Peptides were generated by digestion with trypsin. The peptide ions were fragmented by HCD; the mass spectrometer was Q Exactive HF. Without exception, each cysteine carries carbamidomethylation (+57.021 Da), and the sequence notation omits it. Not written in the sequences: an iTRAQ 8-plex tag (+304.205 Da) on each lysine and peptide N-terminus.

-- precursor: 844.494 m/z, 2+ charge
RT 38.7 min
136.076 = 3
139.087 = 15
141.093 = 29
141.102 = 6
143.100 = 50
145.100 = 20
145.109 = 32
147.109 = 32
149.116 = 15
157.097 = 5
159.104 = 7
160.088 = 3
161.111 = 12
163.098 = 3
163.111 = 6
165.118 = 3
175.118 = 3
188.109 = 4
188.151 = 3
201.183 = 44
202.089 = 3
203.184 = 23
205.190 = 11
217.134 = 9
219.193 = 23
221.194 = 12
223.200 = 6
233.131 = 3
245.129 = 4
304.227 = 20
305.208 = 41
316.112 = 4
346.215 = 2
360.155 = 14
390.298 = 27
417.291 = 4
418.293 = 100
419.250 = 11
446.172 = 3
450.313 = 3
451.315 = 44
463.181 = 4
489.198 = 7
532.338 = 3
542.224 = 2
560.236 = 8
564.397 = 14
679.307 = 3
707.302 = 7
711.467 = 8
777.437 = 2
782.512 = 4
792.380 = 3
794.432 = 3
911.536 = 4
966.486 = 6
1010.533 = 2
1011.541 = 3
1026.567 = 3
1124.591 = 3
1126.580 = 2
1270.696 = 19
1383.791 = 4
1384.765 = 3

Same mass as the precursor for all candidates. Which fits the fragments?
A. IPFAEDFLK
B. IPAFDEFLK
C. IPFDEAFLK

The answer is IPFDEAFLK, option C. b and y ions matched to peaks: 7 for A, 6 for B and 10 for C.

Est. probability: 99%
Marked peaks:
mz,ion
451.32,y1
564.40,y2
711.47,y3
782.51,y4
911.54,y5
1026.57,y6
1270.70,y8
418.29,b1
777.44,b4
1124.59,b7
390.30,a1
316.11,int(DEA)
360.16,int(PFD)
463.18,int(FDEA)
707.30,int(PFDEAF)
305.21,intact tag